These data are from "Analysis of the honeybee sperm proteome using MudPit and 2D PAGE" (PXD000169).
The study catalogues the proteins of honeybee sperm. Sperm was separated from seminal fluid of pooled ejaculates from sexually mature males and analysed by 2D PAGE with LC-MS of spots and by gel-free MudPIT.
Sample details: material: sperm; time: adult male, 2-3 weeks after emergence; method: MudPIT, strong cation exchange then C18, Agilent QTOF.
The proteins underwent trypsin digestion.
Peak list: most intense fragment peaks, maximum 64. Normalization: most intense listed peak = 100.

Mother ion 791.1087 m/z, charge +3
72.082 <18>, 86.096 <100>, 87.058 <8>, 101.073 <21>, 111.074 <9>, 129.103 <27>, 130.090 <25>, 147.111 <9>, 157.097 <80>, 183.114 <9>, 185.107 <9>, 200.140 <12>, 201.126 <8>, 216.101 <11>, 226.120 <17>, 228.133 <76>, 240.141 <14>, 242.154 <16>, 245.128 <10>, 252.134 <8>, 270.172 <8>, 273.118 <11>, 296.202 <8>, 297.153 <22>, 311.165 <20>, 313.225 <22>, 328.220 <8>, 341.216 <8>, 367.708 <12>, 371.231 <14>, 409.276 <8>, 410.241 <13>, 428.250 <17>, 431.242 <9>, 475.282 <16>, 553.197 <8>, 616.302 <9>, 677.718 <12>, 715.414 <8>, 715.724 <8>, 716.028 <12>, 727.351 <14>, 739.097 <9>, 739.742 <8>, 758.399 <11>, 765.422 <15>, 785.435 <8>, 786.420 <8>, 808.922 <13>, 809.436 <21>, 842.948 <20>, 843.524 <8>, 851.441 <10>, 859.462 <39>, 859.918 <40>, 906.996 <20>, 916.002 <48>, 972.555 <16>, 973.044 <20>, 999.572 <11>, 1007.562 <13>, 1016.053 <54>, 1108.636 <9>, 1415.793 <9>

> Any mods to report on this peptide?
No modifications to list.

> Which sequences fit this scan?
* VGALSIITSNKEEADRVLSQLK (0.99)

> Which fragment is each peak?
Imm-V at 72.08; Imm-L/I at 86.10; Imm-N at 87.06; Imm-Q at 101.07; a2 at 129.10; y1-17 at 130.09; y1 at 147.11; b2 at 157.10; internal-LS-18 at 183.11; a3 at 200.14; internal-LS at 201.13; internal-SQ at 216.10; b3 at 228.13; a4 at 313.23; internal-IIT at 328.22; b4 at 341.22; y3-17 at 371.23; b5-18 at 410.24; b5 at 428.25; y4 at 475.28; y13(2+) at 765.42; parent-17(3+) at 785.44; y14(2+) at 808.92; y14(2+) iso1 at 809.44; b16(2+) at 842.95; y7 at 843.52; y15(2+) at 859.46; y16-18(2+) at 907.00; y16(2+) at 916.00; y17(2+) at 972.56; y17(2+) iso1 at 973.04; y18-17(2+) at 1007.56; y18(2+) at 1016.05; y12 at 1415.79

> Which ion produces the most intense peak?
The signal at m/z 86.096 corresponds to Imm-L/I, namely the immonium ion of leucine or isoleucine.